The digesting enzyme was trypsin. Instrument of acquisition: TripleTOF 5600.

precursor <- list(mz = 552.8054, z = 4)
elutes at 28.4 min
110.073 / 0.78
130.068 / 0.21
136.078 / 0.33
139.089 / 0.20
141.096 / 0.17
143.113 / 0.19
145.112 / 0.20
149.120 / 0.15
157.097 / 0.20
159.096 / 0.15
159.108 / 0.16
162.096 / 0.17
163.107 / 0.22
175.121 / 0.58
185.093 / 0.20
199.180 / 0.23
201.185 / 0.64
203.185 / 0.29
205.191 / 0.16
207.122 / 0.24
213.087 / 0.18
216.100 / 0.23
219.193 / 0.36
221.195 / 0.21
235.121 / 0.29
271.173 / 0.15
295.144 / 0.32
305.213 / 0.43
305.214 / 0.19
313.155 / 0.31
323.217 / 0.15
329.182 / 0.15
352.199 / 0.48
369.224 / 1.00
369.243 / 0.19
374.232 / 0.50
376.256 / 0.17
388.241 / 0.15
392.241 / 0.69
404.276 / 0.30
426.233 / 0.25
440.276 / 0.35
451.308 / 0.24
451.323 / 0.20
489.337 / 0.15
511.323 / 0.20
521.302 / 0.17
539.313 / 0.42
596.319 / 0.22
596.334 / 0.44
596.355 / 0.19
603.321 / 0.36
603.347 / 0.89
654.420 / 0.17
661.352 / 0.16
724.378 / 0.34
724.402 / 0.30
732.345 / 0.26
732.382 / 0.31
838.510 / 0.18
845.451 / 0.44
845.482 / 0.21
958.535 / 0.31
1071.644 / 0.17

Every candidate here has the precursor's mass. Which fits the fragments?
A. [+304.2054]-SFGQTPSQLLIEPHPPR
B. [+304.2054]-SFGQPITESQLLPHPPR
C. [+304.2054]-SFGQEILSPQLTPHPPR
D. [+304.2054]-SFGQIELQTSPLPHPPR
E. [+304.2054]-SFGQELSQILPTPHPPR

Candidate A.

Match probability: 99%
Identified fragments: 110.073 -> immonium H, 175.121 -> y1, 305.213 -> whole tag, 329.182 -> int. SQL, 352.199 -> y3-NH3, 369.224 -> y3, 392.241 -> b1, 426.233 -> int. PSQL, 511.323 -> a2, 521.302 -> b2-H2O, 539.313 -> b2, 596.334 -> b3, 603.347 -> y5, 724.402 -> b4, 732.382 -> y6, 845.451 -> y7, 958.535 -> y8, 1071.644 -> y9